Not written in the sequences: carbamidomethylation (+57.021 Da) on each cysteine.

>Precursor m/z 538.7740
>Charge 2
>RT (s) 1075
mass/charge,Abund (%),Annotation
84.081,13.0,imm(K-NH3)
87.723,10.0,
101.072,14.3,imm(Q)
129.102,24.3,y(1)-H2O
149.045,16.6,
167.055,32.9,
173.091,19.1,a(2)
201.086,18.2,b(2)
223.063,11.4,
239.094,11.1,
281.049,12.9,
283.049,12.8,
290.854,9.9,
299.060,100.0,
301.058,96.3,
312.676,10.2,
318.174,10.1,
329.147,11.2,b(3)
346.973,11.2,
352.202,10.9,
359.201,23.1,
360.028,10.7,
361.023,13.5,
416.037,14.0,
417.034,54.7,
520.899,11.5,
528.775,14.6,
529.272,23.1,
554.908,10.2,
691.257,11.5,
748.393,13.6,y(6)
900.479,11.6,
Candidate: AEQLKDNMK
ID confidence: high, 90%
Share of listed intensity explained: 17%; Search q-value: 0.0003; Protein match: IolS (BATR1942_17900, A0ABM5M2W5); Taxon: Bacillus atrophaeus; Measured neutral mass: 1075.533 Da; Residues whose order the peaks leave open: A1-E2, L4-K9

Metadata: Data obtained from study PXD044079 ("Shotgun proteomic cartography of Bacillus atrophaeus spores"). The sample was obtained from Bacillus atrophaeus ATCC 9372. Conditions of this sample: strain: ATCC 9372; material: spores; extract: SDS-PAGE single band, trypsin digest. The proteins underwent trypsin digestion. These spectra were measured on Q Exactive HF.